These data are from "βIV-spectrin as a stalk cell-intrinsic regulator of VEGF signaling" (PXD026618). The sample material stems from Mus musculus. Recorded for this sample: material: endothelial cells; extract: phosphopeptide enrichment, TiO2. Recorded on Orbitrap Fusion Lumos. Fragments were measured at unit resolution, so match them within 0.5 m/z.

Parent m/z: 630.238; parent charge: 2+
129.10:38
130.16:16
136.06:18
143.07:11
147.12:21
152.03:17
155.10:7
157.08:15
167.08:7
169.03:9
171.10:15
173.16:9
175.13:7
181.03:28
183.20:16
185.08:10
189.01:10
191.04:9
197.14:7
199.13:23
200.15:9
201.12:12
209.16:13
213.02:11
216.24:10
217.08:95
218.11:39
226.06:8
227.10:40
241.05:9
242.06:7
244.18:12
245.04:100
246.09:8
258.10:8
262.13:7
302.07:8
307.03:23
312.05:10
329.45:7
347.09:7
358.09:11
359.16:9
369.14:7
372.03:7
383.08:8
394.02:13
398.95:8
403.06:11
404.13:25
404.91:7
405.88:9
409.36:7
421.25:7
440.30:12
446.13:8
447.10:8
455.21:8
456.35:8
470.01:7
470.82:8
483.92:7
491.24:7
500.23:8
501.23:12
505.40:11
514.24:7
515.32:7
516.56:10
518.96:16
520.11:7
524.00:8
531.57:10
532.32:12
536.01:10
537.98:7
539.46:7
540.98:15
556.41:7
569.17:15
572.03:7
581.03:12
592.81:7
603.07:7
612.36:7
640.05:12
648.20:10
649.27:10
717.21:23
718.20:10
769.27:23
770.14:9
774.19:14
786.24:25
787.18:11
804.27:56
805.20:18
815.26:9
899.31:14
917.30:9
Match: DELSS[+79.9663]EDGEAK
P(correct): 90%
Runners-up: DELS[+79.9663]SEDGEAK, probability 5%
Modified residues: phosphorylation on S5
Formula: C46H75N12O27P
Theoretical neutral mass: 1258.4602 Da
Cleavages seen: 6 of 10
Taxon: Mus musculus
Residues the ladder does not order: D1-E2, S4-S5, E6-D7, E9-A10
Matched peaks, taking the likeliest candidate: 129.10 y_1-H2O; 147.12 y_1; 201.12 y_2-NH3; 217.08 a_2; 227.10 b_2-H2O; 245.04 b_2; 347.09 y_3; 358.09 b_3; 404.13 y_4; 501.23 y_5-H2O; 514.24 b_5-H3PO4; 648.20 y_6; 717.21 y_7-H3PO4; 718.20 y_7-H3PO4 13C; 804.27 y_8-H3PO4; 805.20 y_8-H3PO4 13C; 815.26 y_7 or b_8-H3PO4; 917.30 y_9-H3PO4